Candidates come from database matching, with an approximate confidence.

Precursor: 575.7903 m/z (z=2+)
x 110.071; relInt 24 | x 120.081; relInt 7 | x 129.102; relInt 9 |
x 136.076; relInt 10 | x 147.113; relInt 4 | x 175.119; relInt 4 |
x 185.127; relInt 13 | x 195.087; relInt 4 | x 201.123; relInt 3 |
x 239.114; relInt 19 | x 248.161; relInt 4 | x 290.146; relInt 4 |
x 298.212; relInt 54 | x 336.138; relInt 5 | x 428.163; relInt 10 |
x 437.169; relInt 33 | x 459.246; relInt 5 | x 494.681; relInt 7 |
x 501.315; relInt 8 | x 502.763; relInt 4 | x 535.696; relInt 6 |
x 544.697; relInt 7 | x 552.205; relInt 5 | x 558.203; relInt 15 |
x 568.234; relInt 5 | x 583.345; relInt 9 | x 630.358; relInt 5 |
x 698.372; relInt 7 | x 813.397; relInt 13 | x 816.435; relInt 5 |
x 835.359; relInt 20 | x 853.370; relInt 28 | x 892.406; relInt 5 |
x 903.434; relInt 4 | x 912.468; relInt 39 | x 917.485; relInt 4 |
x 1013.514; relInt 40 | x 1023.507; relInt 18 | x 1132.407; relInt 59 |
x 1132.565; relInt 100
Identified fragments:
  185.127 y1 +R(+10)
  298.212 y2 +I
  583.345 y5 +GLD
  698.372 y6 +D
  813.397 y7 +D
  912.468 y8 +V
  1013.514 y9 +T
  239.114 b2 +HT
  568.234 b5 +VDD
  853.370 b8 +GLD
  835.359 b8-18
  201.123 internal TV
  110.071 imm H
Proposed sequence: HTVDDGLDIR(+10)
Probability: 99%
Chemical formula: C41[13C]6H77N11[15N]4O18
Calculated monoisotopic mass: 1149.5654 Da
Mass error: +0.6 ppm
Matched intensity: 44%
Bond coverage: 7 of 9
From protein: Cullin-associated NEDD8-dissociated protein 1 (CAND1, Q86VP6)
Protein positions: 1073-1082
Species: Homo sapiens
Order not fixed by the main ion series: G6-D8

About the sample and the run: Sample from Homo sapiens. Conditions of this sample: strain: Jurkat T cells with heavy-labelled Raji B cells; material: PD-1-OST affinity-purified complexes from cell lysate; extract: Strep-Tactin affinity purification. The enzyme used for digestion was trypsin. The data come from Orbitrap Fusion Lumos. Charge deconvolution was applied to those fragments whose charge was readable.